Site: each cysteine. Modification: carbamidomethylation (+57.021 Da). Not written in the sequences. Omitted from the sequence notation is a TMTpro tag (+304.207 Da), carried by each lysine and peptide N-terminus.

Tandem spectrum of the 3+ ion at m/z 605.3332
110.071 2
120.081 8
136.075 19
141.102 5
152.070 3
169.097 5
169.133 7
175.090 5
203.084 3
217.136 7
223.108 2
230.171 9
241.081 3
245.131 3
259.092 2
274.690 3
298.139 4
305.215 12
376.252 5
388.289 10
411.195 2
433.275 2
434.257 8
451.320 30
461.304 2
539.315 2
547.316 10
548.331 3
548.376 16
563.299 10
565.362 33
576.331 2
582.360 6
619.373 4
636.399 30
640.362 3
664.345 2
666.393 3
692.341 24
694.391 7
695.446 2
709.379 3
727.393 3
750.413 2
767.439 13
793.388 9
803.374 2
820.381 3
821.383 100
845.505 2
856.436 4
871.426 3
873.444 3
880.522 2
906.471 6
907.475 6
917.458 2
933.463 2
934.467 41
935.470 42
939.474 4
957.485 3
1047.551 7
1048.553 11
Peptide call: EEEEILMANK (confidence 99%)
Modifications: only the fixed ones
Formula: C66[13C]14H134N14[15N]4O26S
Calculated monoisotopic mass: 1812.9788 Da
Error: -0.6 ppm
Explained intensity: 70%
Cleavages seen: 9 of 9
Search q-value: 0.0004
Protein match: Angiomotin (AMOT, Q4VCS5)
Protein positions: 730-739
Order taken from the database: none
Fragment annotation: 175.090 = MA-CO internal, 203.084 = MA internal, 217.136 = LM-CO internal, 241.081 = EE-H2O internal, 245.131 = LM internal, 259.092 = EE internal, 305.215 = whole tag, 434.257 = b1, 451.320 = y1, 548.331 = y2-NH3, 563.299 = b2, 565.362 = y2, 619.373 = y3-NH3, 636.399 = y3, 664.345 = a3, 692.341 = b3, 750.413 = y4-NH3, 767.439 = y4, 793.388 = a4, 803.374 = b4-H2O, 821.383 = b4, 880.522 = y5, 906.471 = a5, 907.475 = a5 M+1, 934.467 = b5, 935.470 = b5 M+1, 1047.551 = b6

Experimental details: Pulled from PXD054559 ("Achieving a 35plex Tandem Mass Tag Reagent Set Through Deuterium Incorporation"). Organism of origin: Homo sapiens. Experimental condition: material: cells. Proteolysis was carried out with trypsin. Fragmented using HCD.